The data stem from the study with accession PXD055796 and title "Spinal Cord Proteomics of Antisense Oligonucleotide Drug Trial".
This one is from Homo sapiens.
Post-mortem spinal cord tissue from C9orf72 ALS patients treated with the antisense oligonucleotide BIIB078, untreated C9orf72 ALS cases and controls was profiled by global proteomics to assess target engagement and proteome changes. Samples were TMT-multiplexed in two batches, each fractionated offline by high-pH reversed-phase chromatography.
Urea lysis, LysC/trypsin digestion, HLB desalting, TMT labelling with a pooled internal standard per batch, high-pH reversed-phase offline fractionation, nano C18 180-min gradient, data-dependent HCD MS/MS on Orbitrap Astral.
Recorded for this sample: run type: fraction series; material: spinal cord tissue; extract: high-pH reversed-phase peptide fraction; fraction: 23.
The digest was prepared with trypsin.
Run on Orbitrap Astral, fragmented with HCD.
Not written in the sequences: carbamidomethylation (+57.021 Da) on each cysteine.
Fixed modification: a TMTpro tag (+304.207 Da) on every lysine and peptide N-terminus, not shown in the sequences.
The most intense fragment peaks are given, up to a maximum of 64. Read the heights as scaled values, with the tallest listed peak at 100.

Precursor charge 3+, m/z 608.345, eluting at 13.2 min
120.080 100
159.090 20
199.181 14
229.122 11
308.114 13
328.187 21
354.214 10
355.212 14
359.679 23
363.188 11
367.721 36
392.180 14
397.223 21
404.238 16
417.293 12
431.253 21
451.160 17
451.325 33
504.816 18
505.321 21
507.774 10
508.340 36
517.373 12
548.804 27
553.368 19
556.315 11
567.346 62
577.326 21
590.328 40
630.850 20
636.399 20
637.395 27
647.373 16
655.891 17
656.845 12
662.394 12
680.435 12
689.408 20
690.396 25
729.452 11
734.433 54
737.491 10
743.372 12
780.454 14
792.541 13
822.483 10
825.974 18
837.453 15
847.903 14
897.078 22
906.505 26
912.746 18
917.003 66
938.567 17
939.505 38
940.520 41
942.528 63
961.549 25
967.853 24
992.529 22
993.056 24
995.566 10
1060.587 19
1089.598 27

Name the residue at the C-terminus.
Residue: lysine (K).

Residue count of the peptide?
A total of 10 residues.

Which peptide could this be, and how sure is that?
VYLFDFPEGK 99%

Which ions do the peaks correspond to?
120.080 is immonium F | 367.721 is y(4)²⁺ | 451.325 is y(1) | 508.340 is y(2) | 567.346 is b(2) | 637.395 is y(3) | 680.435 is b(3) | 734.433 is y(4) | 942.528 is b(5) | 1089.598 is b(6)

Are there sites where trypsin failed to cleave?
Missed sites: 0.

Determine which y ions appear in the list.
y1, y2, y3 and y4.

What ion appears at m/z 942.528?
mz=942.528; ion=b(5); description=the first 5 residues (VYLFD), charge 1+

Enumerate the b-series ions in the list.
b2, b3, b5 and b6.